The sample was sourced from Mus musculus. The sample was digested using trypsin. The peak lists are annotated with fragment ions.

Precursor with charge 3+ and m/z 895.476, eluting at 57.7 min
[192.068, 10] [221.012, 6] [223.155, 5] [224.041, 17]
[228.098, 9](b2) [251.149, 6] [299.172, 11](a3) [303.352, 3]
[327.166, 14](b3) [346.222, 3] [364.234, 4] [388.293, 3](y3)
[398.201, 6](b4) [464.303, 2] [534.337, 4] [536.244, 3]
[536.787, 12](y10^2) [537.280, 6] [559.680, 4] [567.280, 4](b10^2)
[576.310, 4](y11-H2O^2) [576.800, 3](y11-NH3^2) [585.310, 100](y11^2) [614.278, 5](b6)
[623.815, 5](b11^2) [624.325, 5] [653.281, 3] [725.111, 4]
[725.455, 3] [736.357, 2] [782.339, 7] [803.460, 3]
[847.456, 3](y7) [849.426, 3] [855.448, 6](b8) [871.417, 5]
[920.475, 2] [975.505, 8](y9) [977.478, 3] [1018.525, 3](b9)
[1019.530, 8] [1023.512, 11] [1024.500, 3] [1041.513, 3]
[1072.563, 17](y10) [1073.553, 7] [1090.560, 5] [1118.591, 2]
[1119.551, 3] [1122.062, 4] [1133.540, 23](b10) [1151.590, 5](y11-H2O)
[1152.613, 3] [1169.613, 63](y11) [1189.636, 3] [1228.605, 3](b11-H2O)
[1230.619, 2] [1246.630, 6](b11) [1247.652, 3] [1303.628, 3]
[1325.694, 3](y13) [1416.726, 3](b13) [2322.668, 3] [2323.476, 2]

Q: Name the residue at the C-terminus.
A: Lysine, K.

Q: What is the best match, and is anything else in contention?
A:
  [Acetyl]-ANVADTKLYDILGVPPGASENELKK [high]